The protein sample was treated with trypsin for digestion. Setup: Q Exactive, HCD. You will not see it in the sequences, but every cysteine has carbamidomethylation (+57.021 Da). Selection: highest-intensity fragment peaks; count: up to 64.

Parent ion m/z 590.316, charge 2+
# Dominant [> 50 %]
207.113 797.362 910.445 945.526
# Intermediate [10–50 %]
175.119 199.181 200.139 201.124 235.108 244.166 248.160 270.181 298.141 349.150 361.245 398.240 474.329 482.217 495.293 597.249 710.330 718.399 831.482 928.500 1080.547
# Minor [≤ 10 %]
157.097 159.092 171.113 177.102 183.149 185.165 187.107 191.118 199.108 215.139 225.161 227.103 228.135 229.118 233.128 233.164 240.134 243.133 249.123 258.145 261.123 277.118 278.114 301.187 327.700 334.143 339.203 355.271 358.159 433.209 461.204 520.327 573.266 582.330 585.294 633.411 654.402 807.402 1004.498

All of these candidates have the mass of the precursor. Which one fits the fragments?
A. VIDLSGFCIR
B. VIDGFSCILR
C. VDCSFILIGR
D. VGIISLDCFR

Answer: D
The number of matched b and y ions is 2 for A, 2 for B, 2 for C and 9 for D.

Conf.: 0.90
Marked peaks: b2 = 157.097, y1 = 175.119, b3 = 270.181, y3 = 482.217, y4 = 597.249, y5 = 710.330, y6 = 797.362, y7 = 910.445, y9 = 1080.547